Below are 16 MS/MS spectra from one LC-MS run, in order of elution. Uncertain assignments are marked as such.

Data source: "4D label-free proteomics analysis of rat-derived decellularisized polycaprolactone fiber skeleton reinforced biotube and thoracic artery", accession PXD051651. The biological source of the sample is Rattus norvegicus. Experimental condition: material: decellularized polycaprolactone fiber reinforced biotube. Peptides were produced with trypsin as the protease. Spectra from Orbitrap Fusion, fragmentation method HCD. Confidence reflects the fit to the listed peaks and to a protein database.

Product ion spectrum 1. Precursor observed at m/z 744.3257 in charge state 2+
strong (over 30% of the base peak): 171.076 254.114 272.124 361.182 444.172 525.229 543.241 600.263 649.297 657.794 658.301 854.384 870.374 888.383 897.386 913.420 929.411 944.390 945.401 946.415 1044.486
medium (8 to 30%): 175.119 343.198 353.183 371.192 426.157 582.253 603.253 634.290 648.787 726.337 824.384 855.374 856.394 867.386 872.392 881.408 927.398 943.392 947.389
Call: GDP(+15.99)GTVGPP(+15.99)GP(+15.99)M(+15.99)GER
Probability: 0.30
Alternative assignments: GDP(+15.99)GTVGP(+15.99)P(+15.99)GPM(+15.99)GER, probability 0.20; GDP(+15.99)GTVGP(+15.99)P(+15.99)GP(+15.99)MGER, probability 0.15
Peak assignments for the leading candidate: 175.119 -> y1 | 361.182 -> y3 | 888.383 -> y8 | 945.401 -> y9 | 1044.486 -> y10 | 658.301 -> y13++ | 444.172 -> b5 | 543.241 -> b6 | 600.263 -> b7 | 867.386 -> b10 | 603.253 -> y5-H2O | 824.384 -> y8-CH4SO | 870.374 -> y8-H2O | 881.408 -> y9-CH4SO | 927.398 -> y9-H2O | 649.297 -> y13-H2O++ | 426.157 -> b5-H2O | 525.229 -> b6-H2O | 582.253 -> b7-H2O | 171.076 -> int. P(+15.99)G | 254.114 -> int. P(+15.99)GT-H2O | 272.124 -> int. P(+15.99)GT | 371.192 -> int. P(+15.99)GTV

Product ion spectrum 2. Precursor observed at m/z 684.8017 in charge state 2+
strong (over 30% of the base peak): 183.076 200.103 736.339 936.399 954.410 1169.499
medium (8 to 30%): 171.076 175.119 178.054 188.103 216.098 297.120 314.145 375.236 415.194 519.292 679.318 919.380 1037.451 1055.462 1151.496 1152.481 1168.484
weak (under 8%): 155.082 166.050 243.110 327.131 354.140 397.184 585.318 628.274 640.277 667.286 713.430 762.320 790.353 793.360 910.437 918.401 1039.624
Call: AQNTW(+31.99)GC(+57.02)GSSLR
Probability: 0.90
Peak assignments: 175.119 -> y1 | 375.236 -> y3 | 519.292 -> y5 | 679.318 -> y6 | 736.339 -> y7 | 954.410 -> y8 | 1055.462 -> y9 | 1169.499 -> y10 | 200.103 -> b2 | 314.145 -> b3 | 415.194 -> b4 | 936.399 -> y8-H2O | 1037.451 -> y9-H2O | 1151.496 -> y10-H2O | 1152.481 -> y10-NH3 | 640.277 -> y11-H2O++ | 183.076 -> b2-NH3 | 297.120 -> b3-NH3 | 397.184 -> b4-H2O | 188.103 -> int. NT-CO | 216.098 -> int. NT | 243.110 -> int. QN

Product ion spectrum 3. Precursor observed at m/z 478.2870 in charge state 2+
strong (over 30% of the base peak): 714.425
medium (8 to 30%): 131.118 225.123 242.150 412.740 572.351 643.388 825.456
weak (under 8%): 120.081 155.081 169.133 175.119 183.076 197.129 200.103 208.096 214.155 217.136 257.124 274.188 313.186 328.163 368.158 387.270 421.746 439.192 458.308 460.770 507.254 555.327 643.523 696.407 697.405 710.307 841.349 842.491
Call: LQAANALVR
Probability: 0.99
Peak assignments: 175.119 -> y1 | 274.188 -> y2 | 387.270 -> y3 | 458.308 -> y4 | 572.351 -> y5 | 643.388 -> y6 | 714.425 -> y7 | 842.491 -> y8 | 421.746 -> y8++ | 242.150 -> b2 | 313.186 -> b3 | 555.327 -> y5-NH3 | 697.405 -> y7-NH3 | 825.456 -> y8-NH3 | 225.123 -> b2-NH3 | 214.155 -> a2 | 200.103 -> int. QA | 257.124 -> int. AAN | 328.163 -> int. AANA

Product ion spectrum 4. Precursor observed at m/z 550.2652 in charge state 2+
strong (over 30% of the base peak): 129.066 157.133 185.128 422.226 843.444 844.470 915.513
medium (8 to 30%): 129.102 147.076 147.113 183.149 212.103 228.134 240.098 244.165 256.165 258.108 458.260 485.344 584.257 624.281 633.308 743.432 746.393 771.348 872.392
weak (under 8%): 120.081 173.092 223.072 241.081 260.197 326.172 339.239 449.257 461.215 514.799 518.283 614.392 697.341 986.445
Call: LNTFYGC(+57.02)PK
Probability: 0.90
Peak assignments: 147.113 -> y1 | 244.165 -> y2 | 461.215 -> y4 | 624.281 -> y5 | 771.348 -> y6 | 872.392 -> y7 | 986.445 -> y8 | 228.134 -> b2 | 129.102 -> y1-H2O | 120.081 -> immonium F

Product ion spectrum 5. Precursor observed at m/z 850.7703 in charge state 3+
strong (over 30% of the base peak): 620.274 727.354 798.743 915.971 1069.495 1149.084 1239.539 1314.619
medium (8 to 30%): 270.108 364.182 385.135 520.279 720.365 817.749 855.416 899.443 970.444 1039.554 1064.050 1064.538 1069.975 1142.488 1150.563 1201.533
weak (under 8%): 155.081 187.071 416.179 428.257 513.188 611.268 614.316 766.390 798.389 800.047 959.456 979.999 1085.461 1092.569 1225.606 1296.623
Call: VGPP(+15.99)GPAGAP(+15.99)GPAGPIGEP(+15.99)GKEGPP(+15.99)GLR
Probability: 0.30
Peak assignments: 1039.554 -> y10 | 520.279 -> y10++ | 1225.606 -> y12 | 915.971 -> y19++ | 979.999 -> y21++ | 1064.050 -> y23++ | 1092.569 -> y24++ | 1149.084 -> y25++ | 766.390 -> y25+++ | 798.743 -> y26+++ | 817.749 -> y27+++ | 720.365 -> b9 | 1150.563 -> y11-H2O

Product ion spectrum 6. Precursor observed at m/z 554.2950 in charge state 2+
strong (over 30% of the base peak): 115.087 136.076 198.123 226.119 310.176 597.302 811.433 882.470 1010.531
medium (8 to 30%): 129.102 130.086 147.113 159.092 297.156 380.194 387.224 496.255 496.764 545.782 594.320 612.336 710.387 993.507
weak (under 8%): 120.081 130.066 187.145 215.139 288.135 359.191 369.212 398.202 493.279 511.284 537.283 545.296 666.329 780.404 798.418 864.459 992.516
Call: PQATITWYK
Probability: 0.99
Peak assignments: 147.113 -> y1 | 310.176 -> y2 | 496.255 -> y3 | 597.302 -> y4 | 710.387 -> y5 | 811.433 -> y6 | 882.470 -> y7 | 1010.531 -> y8 | 226.119 -> b2 | 297.156 -> b3 | 398.202 -> b4 | 511.284 -> b5 | 612.336 -> b6 | 798.418 -> b7 | 129.102 -> y1-H2O | 130.086 -> y1-NH3 | 864.459 -> y7-H2O | 992.516 -> y8-H2O | 993.507 -> y8-NH3 | 496.764 -> y8-H2O++ | 380.194 -> b4-H2O | 493.279 -> b5-H2O | 594.320 -> b6-H2O | 780.404 -> b7-H2O | 198.123 -> a2 | 545.782 -> p-NH3++ | 187.145 -> int. TI-CO | 215.139 -> int. TI | 288.135 -> int. TW | 387.224 -> int. ATIT | 136.076 -> immonium Y | 159.092 -> immonium W

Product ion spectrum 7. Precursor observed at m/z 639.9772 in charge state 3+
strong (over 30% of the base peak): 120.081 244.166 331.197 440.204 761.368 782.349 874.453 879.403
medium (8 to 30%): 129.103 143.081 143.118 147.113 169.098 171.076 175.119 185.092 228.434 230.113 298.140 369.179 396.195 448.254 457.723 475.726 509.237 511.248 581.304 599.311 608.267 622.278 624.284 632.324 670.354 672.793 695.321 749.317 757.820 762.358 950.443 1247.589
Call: AASAAQVAPAEAPSC(+57.02)SPFGK picked at isotope +1
Probability: 0.99
Peak assignments: 147.113 -> y1 | 448.254 -> y4 | 695.321 -> y6 | 782.349 -> y7 | 879.403 -> y8 | 440.204 -> y8++ | 950.443 -> y9 | 475.726 -> y9++ | 1247.589 -> y12 | 624.284 -> y12++ | 143.081 -> b2 | 230.113 -> b3 | 599.311 -> b7 | 670.354 -> b8 | 129.103 -> y1-H2O | 581.304 -> b7-H2O | 169.098 -> int. AP | 185.092 -> int. PS | 298.140 -> int. PAE | 369.179 -> int. APAE | 120.081 -> immonium F

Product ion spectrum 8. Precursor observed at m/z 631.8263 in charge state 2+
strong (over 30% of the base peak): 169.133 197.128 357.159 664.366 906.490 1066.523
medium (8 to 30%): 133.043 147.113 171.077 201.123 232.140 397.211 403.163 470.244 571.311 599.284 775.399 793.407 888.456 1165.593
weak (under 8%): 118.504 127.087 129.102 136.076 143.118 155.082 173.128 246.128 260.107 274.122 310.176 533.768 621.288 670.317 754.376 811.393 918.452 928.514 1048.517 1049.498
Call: PVC(+57.02)LEPGLSYK
Probability: 0.99
Peak assignments: 147.113 -> y1 | 310.176 -> y2 | 397.211 -> y3 | 664.366 -> y6 | 793.407 -> y7 | 906.490 -> y8 | 1066.523 -> y9 | 533.768 -> y9++ | 1165.593 -> y10 | 197.128 -> b2 | 357.159 -> b3 | 470.244 -> b4 | 599.284 -> b5 | 129.102 -> y1-H2O | 775.399 -> y7-H2O | 1048.517 -> y9-H2O | 1049.498 -> y9-NH3 | 169.133 -> a2 | 127.087 -> int. PG-CO | 155.082 -> int. PG | 173.128 -> int. LS-CO | 201.123 -> int. LS | 246.128 -> int. C(+57.02)L-CO | 260.107 -> int. VC(+57.02) | 274.122 -> int. C(+57.02)L | 403.163 -> int. C(+57.02)LE | 133.043 -> immonium C(cam) | 136.076 -> immonium Y

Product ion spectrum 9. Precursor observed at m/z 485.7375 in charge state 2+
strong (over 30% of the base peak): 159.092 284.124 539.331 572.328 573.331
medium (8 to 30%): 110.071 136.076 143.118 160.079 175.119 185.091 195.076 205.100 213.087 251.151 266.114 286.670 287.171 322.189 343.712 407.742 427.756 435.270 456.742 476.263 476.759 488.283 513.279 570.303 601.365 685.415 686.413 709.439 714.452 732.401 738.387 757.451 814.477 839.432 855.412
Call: MTNSNYLK
Probability: 0.25
Alternative assignments: MTYEWLK, probability 0.20
Peak assignments for the leading candidate: 738.387 -> y6 | 839.432 -> y7 | 205.100 -> a2 | 136.076 -> immonium Y

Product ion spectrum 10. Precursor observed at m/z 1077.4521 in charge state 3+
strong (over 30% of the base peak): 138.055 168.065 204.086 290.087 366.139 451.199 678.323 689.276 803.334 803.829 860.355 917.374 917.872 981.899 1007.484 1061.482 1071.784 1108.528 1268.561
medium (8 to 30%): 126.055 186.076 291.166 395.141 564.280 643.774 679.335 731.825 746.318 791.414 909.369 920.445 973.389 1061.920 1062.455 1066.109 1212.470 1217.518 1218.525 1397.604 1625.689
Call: C(+39.99)PPGFTQHHTAC(+57.02)IDNNEC(+57.02)TSEINLC(+57.02)GSK
Probability: 0.70
Peak assignments: 291.166 -> y3 | 451.199 -> y4 | 564.280 -> y5 | 678.323 -> y6 | 791.414 -> y7 | 920.445 -> y8 | 1007.484 -> y9 | 1108.528 -> y10 | 1268.561 -> y11 | 1397.604 -> y12 | 1625.689 -> y14 | 395.141 -> b4 | 1217.518 -> b11 | 689.276 -> b12++ | 803.334 -> b14++ | 860.355 -> b15++ | 917.374 -> b16++ | 981.899 -> b17++ | 1061.920 -> b18++ | 973.389 -> b17-NH3++ | 1071.784 -> p-NH3+++ | 803.829 -> b14++ M+1 | 917.872 -> b16++ M+1 | 1218.525 -> b11 M+1

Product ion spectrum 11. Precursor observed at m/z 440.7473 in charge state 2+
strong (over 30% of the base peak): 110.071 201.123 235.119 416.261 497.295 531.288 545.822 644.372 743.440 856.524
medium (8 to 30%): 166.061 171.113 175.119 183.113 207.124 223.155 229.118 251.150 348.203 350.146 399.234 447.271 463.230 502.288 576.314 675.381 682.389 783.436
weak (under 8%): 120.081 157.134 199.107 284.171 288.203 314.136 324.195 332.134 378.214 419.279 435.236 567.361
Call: PTDIGLHK
Probability: 0.55
Peak assignments: 284.171 -> y2 | 567.361 -> y5 | 682.389 -> y6 | 783.436 -> y7 | 199.107 -> b2 | 314.136 -> b3 | 171.113 -> a2 | 110.071 -> immonium H

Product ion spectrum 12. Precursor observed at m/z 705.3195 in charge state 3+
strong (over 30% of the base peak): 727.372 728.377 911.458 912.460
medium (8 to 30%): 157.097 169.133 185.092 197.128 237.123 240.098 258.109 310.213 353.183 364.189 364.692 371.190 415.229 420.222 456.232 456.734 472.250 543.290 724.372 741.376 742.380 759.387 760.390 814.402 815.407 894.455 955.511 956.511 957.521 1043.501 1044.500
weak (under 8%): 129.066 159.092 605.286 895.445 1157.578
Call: TYFAPSNEAWDNLDSDIR
Probability: 0.55
Peak assignments: 605.286 -> y5 | 472.250 -> y4-H2O | 814.402 -> y7-H2O | 237.123 -> a2 | 159.092 -> immonium W

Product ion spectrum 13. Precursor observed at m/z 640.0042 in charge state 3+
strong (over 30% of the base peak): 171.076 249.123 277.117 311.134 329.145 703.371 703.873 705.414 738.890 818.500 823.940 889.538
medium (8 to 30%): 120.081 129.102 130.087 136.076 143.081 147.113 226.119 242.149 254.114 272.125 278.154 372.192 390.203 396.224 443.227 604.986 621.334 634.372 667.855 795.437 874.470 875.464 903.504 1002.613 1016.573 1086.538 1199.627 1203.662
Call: (+26.02)-SGTGIAAMSVMRPELIMK
Probability: 0.85
Peak assignments: 147.113 -> y1 | 278.154 -> y2 | 1203.662 -> y10 | 667.855 -> y11++ | 703.371 -> y12++ | 738.890 -> y13++ | 795.437 -> y14++ | 823.940 -> y15++ | 874.470 -> y16++ | 171.076 -> b2 | 272.125 -> b3 | 329.145 -> b4 | 129.102 -> y1-H2O | 130.087 -> y1-NH3 | 254.114 -> b3-H2O | 311.134 -> b4-H2O | 143.081 -> a2 | 242.149 -> int. GIA | 703.873 -> y12++ M+1

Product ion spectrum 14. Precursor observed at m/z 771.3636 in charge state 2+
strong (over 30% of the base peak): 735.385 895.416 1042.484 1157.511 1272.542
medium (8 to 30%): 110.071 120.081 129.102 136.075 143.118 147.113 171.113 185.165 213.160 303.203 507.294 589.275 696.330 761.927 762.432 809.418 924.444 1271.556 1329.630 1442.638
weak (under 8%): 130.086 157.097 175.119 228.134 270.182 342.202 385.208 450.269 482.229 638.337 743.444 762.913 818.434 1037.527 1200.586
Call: VGIN(+0.98)DFC(+57.02)PMGFGVK
Probability: 0.90
Alternative assignments: VGINDFC(+57.02)PMGFGVK picked at isotope +1, probability 0.05
Peak assignments for the leading candidate: 147.113 -> y1 | 303.203 -> y3 | 450.269 -> y4 | 507.294 -> y5 | 638.337 -> y6 | 735.385 -> y7 | 895.416 -> y8 | 1042.484 -> y9 | 1157.511 -> y10 | 1272.542 -> y11 | 1442.638 -> y13 | 157.097 -> b2 | 270.182 -> b3 | 385.208 -> b4 | 130.086 -> y1-NH3 | 482.229 -> b5-H2O | 129.102 -> a2 | 143.118 -> int. GI-CO | 171.113 -> int. GI | 120.081 -> immonium F

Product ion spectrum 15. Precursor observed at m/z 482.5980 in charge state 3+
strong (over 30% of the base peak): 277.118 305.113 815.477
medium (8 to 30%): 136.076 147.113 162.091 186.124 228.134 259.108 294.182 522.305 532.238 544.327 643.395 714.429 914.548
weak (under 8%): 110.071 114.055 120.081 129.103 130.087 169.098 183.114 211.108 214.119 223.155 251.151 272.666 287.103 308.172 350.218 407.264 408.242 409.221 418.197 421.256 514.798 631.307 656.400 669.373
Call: (+26.02)-DYLNVTAVHLFK
Probability: 0.85
Peak assignments: 147.113 -> y1 | 294.182 -> y2 | 407.264 -> y3 | 544.327 -> y4 | 272.666 -> y4++ | 643.395 -> y5 | 714.429 -> y6 | 815.477 -> y7 | 408.242 -> y7++ | 914.548 -> y8 | 514.798 -> y9++ | 305.113 -> b2 | 418.197 -> b3 | 532.238 -> b4 | 631.307 -> b5 | 129.103 -> y1-H2O | 130.087 -> y1-NH3 | 287.103 -> b2-H2O | 114.055 -> a1 | 277.118 -> a2 | 186.124 -> int. NV-CO | 214.119 -> int. NV | 223.155 -> int. HL-CO | 228.134 -> int. LN | 251.151 -> int. HL | 308.172 -> int. AVH | 350.218 -> int. VHL | 409.221 -> int. TAVH | 421.256 -> int. AVHL | 110.071 -> immonium H | 120.081 -> immonium F | 136.076 -> immonium Y

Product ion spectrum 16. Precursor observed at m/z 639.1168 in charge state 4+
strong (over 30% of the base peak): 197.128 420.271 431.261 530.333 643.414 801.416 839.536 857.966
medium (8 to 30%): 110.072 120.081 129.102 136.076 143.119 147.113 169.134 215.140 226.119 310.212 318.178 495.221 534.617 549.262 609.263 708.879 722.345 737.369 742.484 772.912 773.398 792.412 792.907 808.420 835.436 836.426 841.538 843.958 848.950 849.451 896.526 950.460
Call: N(+0.98)ELHNLLDKPQLQGIPVLVLGNK
Probability: 0.85
Alternative assignments: NELHN(+0.98)LLDKPQLQGIPVLVLGNK, probability 0.10
Peak assignments for the leading candidate: 147.113 -> y1 | 318.178 -> y3 | 431.261 -> y4 | 530.333 -> y5 | 643.414 -> y6 | 742.484 -> y7 | 839.536 -> y8 | 420.271 -> y8++ | 495.221 -> b4 | 609.263 -> b5 | 722.345 -> b6 | 835.436 -> b7 | 950.460 -> b8 | 708.879 -> b12++ | 772.912 -> b13++ | 801.416 -> b14++ | 534.617 -> b14+++ | 857.966 -> b15++ | 129.102 -> y1-H2O | 792.412 -> b14-H2O++ | 792.907 -> b14-NH3++ | 848.950 -> b15-H2O++ | 849.451 -> b15-NH3++ | 169.134 -> int. PV-CO | 197.128 -> int. PV | 226.119 -> int. PQ | 310.212 -> int. IPV | 110.072 -> immonium H